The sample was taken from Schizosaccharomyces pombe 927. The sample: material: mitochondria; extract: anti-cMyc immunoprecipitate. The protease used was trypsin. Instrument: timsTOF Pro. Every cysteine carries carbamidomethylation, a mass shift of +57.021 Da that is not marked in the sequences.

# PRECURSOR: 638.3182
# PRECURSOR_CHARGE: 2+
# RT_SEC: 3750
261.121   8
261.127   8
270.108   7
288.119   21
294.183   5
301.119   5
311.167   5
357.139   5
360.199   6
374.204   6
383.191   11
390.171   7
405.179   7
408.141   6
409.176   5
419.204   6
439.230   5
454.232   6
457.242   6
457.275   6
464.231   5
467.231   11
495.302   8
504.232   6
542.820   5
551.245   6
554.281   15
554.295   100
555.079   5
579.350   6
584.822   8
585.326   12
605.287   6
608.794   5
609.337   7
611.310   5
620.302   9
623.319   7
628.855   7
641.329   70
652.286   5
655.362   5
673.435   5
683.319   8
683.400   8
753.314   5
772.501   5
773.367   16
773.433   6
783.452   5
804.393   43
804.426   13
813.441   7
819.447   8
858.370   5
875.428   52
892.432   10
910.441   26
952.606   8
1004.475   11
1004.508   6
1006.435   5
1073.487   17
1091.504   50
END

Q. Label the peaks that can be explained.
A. 294.183 [y2]; 457.242 [y3]; 554.295 [y4]; 641.329 [y5]; 804.393 [y6]; 875.428 [y7]; 1004.475 [y8]; 1091.504 [y9]; 439.230 [y3-H2O]; 623.319 [y5-H2O]; 1073.487 [y9-H2O]; 383.191 [b4-H2O]; 454.232 [b5-H2O]; 270.108 [internal-SEA-H2O]; 288.119 [internal-SEA]

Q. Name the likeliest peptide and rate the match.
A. ALSEAYSPYFK, 99%